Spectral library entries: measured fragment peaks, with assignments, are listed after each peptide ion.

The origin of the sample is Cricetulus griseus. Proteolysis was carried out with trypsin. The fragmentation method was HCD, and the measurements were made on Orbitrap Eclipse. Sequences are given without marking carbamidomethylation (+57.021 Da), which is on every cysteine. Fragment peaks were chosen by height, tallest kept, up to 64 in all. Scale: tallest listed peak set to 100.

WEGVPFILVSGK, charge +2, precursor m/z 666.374
120.081 10.6 <imm F> / 129.102 4.7 <y1-H2O+>
130.065 6.6 / 132.081 3.7
136.076 3.3 / 159.092 20.7 <imm W>
170.060 9.2 / 173.129 4.2
175.119 4.6 / 181.619 2.5
181.630 5.9 / 200.140 4.1
201.124 3.8 / 204.135 3.1 <y2+>
216.102 12.4 / 219.080 3.2
219.150 4.1 / 225.103 3.6
228.135 3.0 / 245.129 4.6 <internal-PF>
254.150 3.6 <internal-GVP> / 268.166 3.9
271.108 3.6 / 288.135 12.3 <a2+>
291.167 7.4 <y3+> / 299.103 8.8
306.112 2.8 / 316.130 25.4 <b2+>
338.114 5.4 / 356.125 7.3
358.213 8.1 <internal-PFI> / 373.151 34.1 <b3+>
390.236 7.3 <y4+> / 414.235 2.4
427.198 10.3 / 430.766 6.3 <y8++>
444.225 22.2 <a4+> / 455.193 8.5
471.297 11.5 <y9-H2O++> / 472.220 9.3 <b4+>
503.319 7.2 <y5+> / 513.305 2.9
570.365 7.3 <internal-PFILV> / 613.369 3.1
616.401 4.1 <y6+> / 627.388 4.3
657.394 3.0 <internal-PFILVS> / 657.859 4.7 <prec-NH3++>
712.434 2.7 / 763.471 3.1 <y7+>
827.465 5.2 / 842.512 2.5 <y8-H2O+>
844.496 2.4 / 845.499 2.5
860.524 100.0 <y8+> / 873.540 3.5
926.530 4.1 / 957.521 2.8
959.594 3.0 <y9+> / 1016.614 32.5 <y10+>
1084.524 2.9 / 1104.583 3.4
1127.647 3.0 <y11-H2O+> / 1145.656 11.3 <y11+>
Est. probability: 99%

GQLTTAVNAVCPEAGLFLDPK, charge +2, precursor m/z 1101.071
175.120 9.7 / 181.625 12.6
186.088 13.5 <b2+> / 215.140 5.1
228.099 6.0 / 244.167 28.1 <y2+>
279.102 5.2 / 285.157 5.2
294.183 5.0 / 299.173 5.9 <b3+>
327.168 6.0 / 328.115 5.6
329.147 16.9 / 347.157 10.1
400.221 8.1 <b4+> / 410.205 8.7
428.215 13.9 / 536.286 5.3
554.295 6.0 <b6-H2O+> / 572.306 8.0 <b6+>
583.257 14.9 / 586.275 5.4
617.189 11.6 / 619.346 7.1 <y5+>
653.363 5.1 <b7-H2O+> / 671.374 5.2 <b7+>
698.283 20.0 / 764.257 11.5
787.312 8.2 / 789.451 6.2 <y7+>
805.323 10.6 / 843.425 24.3
882.386 7.0 / 900.398 17.9
910.363 100.0 / 918.407 12.0
1003.457 20.8 / 1013.482 9.3
1031.491 7.6 / 1057.432 80.3
1086.583 20.8 <y10+> / 1108.539 8.3
1170.515 51.5 / 1171.518 55.3
1237.580 6.6 / 1246.615 21.3 <y11+>
1283.600 25.1 / 1284.602 30.9
1287.603 9.2 / 1345.681 8.8 <y12+>
1346.686 9.5 <y12+ isotope> / 1351.668 5.4
1396.684 7.8 / 1416.720 7.4 <y13+>
1422.700 6.3 / 1511.708 5.3
1512.709 8.4 / 1530.762 15.9 <y14+>
1626.740 6.0 / 1627.740 9.7
1629.820 5.5 <y15+> / 1630.831 7.9 <y15+ isotope>
1755.776 6.3 / 1756.784 13.8
Est. probability: 99%

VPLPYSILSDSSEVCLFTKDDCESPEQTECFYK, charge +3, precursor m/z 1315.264
169.134 27.4 <a2+> / 175.119 12.4
181.622 44.1 / 181.632 11.3
183.149 24.4 / 197.129 100.0 <b2+>
201.123 8.8 / 204.087 9.2
211.144 19.9 / 233.129 37.0
261.124 31.2 / 292.202 8.1 <b3-H2O+>
310.177 15.3 <y2+> / 310.213 33.9 <b3+>
330.145 24.0 <internal-PYS-H2O> / 348.156 43.6 <internal-PYS>
355.161 10.2 <internal-PEQ> / 433.246 15.3
438.198 8.1 / 443.230 26.0
457.245 13.3 <y3+> / 461.239 29.3 <internal-LPYS>
471.260 8.7 <internal-PLPY> / 546.330 9.6
574.325 22.7 <internal-PYSIL> / 617.276 32.6 <y4+>
630.325 7.6 / 653.369 10.3
657.365 7.6 <b6+> / 746.316 14.2 <y5+>
752.435 7.6 <b7-H2O+> / 770.446 8.1 <b7+>
847.367 21.0 <y6+> / 883.526 8.3 <b8+>
975.426 13.3 <y7+> / 1019.417 10.4
1079.484 7.9 / 1092.946 8.0
1178.554 8.7 / 1201.521 47.1 <y9+>
1212.531 16.5 / 1229.007 10.1 <y19++>
1279.039 7.6 / 1282.909 8.7
1288.552 30.4 <y10+> / 1388.081 7.9
1389.693 9.9 / 1430.592 24.1
1531.118 10.7 <y25++> / 1531.624 44.5
1577.618 12.1 <y12+> / 1578.637 17.5
1579.174 9.0 / 1588.167 60.9
1599.726 8.6 <b28++> / 1644.707 17.1
1679.716 9.6 / 1688.221 27.9
1692.657 9.7 <y13+> / 1770.269 7.5
1807.669 11.8 <y14+> / 1809.276 8.8 <b31-NH3++>
1818.285 54.0 / 1936.763 13.3
Est. probability: 99%